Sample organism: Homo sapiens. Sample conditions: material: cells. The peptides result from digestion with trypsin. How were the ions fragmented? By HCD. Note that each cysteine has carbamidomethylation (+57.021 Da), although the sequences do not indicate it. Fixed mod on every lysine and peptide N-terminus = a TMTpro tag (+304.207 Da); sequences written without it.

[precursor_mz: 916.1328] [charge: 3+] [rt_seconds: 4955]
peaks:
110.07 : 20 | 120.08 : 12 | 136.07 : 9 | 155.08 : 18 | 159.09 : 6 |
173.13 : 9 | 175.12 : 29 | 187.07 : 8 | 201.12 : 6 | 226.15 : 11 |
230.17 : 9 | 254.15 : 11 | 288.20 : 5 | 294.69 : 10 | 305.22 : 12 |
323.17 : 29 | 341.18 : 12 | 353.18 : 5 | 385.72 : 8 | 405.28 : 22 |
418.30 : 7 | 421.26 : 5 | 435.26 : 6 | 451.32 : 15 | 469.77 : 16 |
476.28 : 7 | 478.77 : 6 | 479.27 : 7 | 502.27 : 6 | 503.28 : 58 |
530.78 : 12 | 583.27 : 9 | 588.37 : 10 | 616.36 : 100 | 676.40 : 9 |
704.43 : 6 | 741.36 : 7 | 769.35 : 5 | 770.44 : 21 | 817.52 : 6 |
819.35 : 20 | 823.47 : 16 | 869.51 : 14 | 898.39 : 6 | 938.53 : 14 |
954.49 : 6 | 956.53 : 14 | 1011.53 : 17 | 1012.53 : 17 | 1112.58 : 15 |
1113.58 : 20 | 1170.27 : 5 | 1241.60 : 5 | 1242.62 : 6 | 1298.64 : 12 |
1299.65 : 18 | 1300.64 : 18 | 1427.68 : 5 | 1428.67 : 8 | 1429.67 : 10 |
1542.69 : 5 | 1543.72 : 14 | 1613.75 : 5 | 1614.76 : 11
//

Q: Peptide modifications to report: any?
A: Yes. Modification list: oxidation on M1.

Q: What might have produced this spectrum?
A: {"M(ox)DLPGVSIADEGETGMFSLSTIR": "90%"}

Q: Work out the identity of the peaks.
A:
y(1)	175.12
y(2)	288.20
y(4)	476.28
y(6)	676.40
y(7)	823.47
y(8)	954.49
y(9)	1011.53
y(10)	1112.58
y(11)	1241.60
y(12)	1298.64
y(13)	1427.68
y(14)	1542.69
y(15)	1613.75
b(2)-CH4SO	503.28
b(3)-CH4SO	616.36
b(5)-CH4SO	770.44
b(6)-CH4SO	869.51
b(7)-CH4SO	956.53
F immonium	120.08
intact tag	305.22
y(9) iso1	1012.53
y(10) iso1	1113.58
y(11) iso1	1242.62
y(12) iso1	1299.65
y(12) iso2	1300.64
y(13) iso1	1428.67
y(13) iso2	1429.67